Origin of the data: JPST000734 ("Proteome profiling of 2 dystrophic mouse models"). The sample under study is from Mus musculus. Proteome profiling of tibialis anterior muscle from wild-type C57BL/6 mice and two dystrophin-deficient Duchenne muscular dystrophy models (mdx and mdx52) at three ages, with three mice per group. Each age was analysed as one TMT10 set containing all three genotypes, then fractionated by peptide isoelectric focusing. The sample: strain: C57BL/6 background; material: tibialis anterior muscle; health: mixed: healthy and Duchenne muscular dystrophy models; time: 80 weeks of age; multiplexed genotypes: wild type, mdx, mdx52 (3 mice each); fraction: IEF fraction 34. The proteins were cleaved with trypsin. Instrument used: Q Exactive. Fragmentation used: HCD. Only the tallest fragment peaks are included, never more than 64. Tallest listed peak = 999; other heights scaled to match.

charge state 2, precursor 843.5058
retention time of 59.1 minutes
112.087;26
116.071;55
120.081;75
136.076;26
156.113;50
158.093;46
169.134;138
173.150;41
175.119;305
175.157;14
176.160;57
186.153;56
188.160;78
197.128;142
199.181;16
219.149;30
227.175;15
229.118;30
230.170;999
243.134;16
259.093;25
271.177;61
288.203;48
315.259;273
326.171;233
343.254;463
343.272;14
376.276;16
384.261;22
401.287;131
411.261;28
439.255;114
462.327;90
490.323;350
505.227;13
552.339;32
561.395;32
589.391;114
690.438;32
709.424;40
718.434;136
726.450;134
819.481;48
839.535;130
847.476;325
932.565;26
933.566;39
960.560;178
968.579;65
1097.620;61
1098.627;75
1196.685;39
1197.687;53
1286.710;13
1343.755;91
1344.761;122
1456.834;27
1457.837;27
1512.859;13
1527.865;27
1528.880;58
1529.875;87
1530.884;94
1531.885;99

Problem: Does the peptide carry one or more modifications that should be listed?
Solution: Yes, report a TMT 6/10/11-plex tag on the N-terminus.

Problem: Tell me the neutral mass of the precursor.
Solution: A neutral mass of 1684.997 Da follows from (m/z − 1.00728) × 2.

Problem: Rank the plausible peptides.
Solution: (+229.16)-LFVEEIPVEIIR
Match confidence: almost certain

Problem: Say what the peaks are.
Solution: 230.170 [whole tag], 343.254 [b1], 490.323 [b2], 847.476 [b5], 175.119 [y1], 315.259 [a1], 326.171 [int. PVE], 960.560 [b6], 197.128 [int. PV], 169.134 [int. PV-CO], 718.434 [b4], 726.450 [y6], 401.287 [y3], 839.535 [y7], 1344.761 [y11 iso1], 439.255 [int. EIPV], 589.391 [b3], 1343.755 [y11], 462.327 [a2], 120.081 [immonium F], 1098.627 [y9 iso1], 968.579 [y8], 271.177 [y2-NH3], 1097.620 [y9], 1197.687 [y10 iso1], 288.203 [y2], 819.481 [a5], 158.093 [y1-NH3], 709.424 [y6-NH3], 1196.685 [y10], 552.339 [int. PVEII], 690.438 [a4], 561.395 [a3], 229.118 [int. VE], 932.565 [a6], 112.087 [immonium R-NH3], 259.093 [int. EE], 384.261 [y3-NH3], 243.134 [int. EI], 199.181 [int. II-CO], 227.175 [int. II], 505.227 [int. FVEE]